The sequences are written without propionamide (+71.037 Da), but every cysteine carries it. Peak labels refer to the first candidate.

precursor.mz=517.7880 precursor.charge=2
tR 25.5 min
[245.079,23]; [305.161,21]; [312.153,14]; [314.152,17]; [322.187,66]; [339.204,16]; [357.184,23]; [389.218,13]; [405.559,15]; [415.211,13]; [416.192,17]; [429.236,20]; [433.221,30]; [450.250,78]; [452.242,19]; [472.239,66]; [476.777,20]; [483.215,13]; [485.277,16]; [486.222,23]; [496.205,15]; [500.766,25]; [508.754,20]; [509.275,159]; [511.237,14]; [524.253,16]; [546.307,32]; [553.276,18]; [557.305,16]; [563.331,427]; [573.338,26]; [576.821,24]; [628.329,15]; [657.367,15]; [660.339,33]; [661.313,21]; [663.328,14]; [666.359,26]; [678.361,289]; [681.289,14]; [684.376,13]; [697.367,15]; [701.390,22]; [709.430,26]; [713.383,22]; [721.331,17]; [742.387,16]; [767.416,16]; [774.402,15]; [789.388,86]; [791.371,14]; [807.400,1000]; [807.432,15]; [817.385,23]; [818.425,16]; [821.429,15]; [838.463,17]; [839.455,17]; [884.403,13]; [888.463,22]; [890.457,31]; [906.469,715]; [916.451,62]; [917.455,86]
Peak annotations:
- y2, 322.187
- y3, 450.250
- y4, 563.331
- y5, 678.361
- y6, 807.400
- y7, 906.469
- b4, 472.239
- b6, 713.383
- y2-NH3, 305.161
- y3-NH3, 433.221
- y4-NH3, 546.307
- y6-H2O, 789.388
- y7-H2O, 888.463
- b3-H2O, 339.204
- parent-NH3²⁺, 509.275
- ED internal, 245.079
- LQF internal, 389.218
- EDLQ internal, 486.222
Interpretation: KVEDLQFR [confident]
Mods: none
Theoretical neutral mass: 1033.5556 Da
Mass error: +5.6 ppm
Explained intensity: 77%
Backbone bonds with an ion: 6 of 7
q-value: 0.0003
Precursor neutral mass: 1033.561 Da

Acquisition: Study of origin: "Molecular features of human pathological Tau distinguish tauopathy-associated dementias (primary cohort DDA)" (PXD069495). The sample is from Homo sapiens. Sample details: material: cerebral cortex; clinical group: chronic traumatic encephalopathy; extract: sarkosyl-insoluble fraction. Protease for the digest: trypsin. Spectra were acquired on timsTOF Pro.